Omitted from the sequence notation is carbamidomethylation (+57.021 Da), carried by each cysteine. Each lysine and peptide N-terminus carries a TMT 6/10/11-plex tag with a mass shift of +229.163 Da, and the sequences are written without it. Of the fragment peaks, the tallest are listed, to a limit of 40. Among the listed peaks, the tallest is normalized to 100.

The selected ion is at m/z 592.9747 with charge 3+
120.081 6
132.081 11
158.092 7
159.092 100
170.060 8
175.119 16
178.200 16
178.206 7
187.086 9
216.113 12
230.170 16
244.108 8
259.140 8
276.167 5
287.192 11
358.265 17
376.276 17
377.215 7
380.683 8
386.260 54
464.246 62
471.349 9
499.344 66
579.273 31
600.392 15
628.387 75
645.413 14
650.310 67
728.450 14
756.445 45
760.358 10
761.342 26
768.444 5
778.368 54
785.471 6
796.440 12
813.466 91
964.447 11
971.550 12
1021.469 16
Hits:
- GVLEQGWQADSTTR (prob. 99%)
Molecular formula: C73[13C]4H122N21[15N]O26
Theoretical neutral mass: 1775.9005 Da
Mass error: +1.0 ppm
Bond coverage: 13 of 13
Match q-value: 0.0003
From protein: COP9 signalosome complex subunit 8 (Cops8, Q8VBV7)
Residues: 147-160
Precursor neutral mass: 1775.902 Da
Labelled peaks:
120.081 6 none
132.081 11 none
158.092 7 y1-NH3
159.092 100 imm(W)
170.060 8 none
175.119 16 y1
178.200 16 none
178.206 7 none
187.086 9 none
216.113 12 internal GW-CO
230.170 16 whole tag
244.108 8 internal GW
259.140 8 y2-NH3
276.167 5 y2
287.192 11 b1
358.265 17 a2
376.276 17 none
377.215 7 y3
380.683 8 y7-H2O²⁺
386.260 54 b2
464.246 62 y4
471.349 9 a3
499.344 66 b3
579.273 31 y5
600.392 15 a4
628.387 75 b4
645.413 14 none
650.310 67 y6
728.450 14 a5
756.445 45 b5
760.358 10 y7-H2O
761.342 26 y7-NH3
768.444 5 none
778.368 54 y7
785.471 6 a6
796.440 12 b6-NH3
813.466 91 b6
964.447 11 y8
971.550 12 none
1021.469 16 y9

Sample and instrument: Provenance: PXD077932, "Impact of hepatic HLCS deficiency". Sample origin: Mus musculus. Experimental condition: run type: fraction series; material: liver; genotype: Hlcs floxed; time: 24 h fasted; tmt mix: eGFP-injected control and iCre-injected Hlcs liver knockout; fraction: 14. Enzyme: trypsin. Instrument used: Orbitrap Fusion Lumos. Fragmentation used: HCD.